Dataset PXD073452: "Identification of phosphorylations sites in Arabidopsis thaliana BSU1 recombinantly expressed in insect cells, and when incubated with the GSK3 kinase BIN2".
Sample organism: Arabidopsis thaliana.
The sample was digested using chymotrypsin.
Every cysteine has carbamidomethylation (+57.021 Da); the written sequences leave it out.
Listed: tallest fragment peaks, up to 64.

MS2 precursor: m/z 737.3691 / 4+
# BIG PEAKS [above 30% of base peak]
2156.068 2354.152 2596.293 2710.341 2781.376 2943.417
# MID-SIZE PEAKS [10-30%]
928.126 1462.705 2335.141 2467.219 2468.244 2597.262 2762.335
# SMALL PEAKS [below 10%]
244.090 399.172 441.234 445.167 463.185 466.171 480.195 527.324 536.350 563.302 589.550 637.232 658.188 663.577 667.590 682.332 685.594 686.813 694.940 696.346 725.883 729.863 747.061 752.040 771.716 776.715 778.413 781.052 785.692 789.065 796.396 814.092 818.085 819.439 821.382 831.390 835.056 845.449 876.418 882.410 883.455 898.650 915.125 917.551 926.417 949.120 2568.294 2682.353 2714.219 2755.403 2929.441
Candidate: IM[+15.9949]RSTSEIAMDRLAEAHNLPTIENAF (highly likely, 85%)
Elemental formula: C125H204N36O42S2; Calculated mass: 2945.4375 Da; Precursor error: +3.3 ppm; Observed mass: 2945.447 Da; Order not fixed by the main ion series: I1-E7, I8-A14, E15-L19, P20-T21
Marked peaks: 2710.34 (b24) | 2596.29 (b23) | 2354.15 (b21) | 2781.38 (b25) | 2156.07 (b19) | 2467.22 (b22) | 2568.29 (a23) | 796.40 (b14++) | 2682.35 (a24) | 821.38 (b7) | 463.19 (y4-NH3) | 441.23 (internal PTIE)